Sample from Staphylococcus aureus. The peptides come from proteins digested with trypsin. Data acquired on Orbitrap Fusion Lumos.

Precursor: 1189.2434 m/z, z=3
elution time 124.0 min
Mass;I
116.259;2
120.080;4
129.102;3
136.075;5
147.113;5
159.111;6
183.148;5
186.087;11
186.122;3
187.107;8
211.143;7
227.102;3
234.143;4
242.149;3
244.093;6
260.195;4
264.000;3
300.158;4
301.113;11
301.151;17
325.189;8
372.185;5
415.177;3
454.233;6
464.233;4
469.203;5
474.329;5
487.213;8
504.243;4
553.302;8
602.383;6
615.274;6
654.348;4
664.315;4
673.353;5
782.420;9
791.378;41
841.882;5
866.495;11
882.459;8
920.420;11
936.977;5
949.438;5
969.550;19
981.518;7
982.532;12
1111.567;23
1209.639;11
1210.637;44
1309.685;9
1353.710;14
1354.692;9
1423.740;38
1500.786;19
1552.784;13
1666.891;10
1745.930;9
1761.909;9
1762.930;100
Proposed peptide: LLDFGVHPPTIYFPLNVEEGM[Oxidation]M[Oxidation]IEPTETESK (prob. 0.90)
Mods: oxidation on M21 and oxidation on M22
Calculated monoisotopic mass: 3564.7044 Da
Precursor mass error: +1.1 ppm
Bonds covered: 8 of 30
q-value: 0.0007
Source protein: Probable glycine dehydrogenase (decarboxylating) subunit 2 (gcvPB, P64219)
Position in protein: 404-434
Organism: Staphylococcus aureus
Fragment assignments: y7 at 791.378, b20-NH3²⁺ at 1111.567, b13 at 1500.786, b12 at 1353.710, y8 at 920.420, b7 at 782.420, PLN internal at 325.189, imm Y at 136.075, y1 at 147.113, y4 at 464.233, imm F at 120.080, y2 at 234.143, y1-H2O at 129.102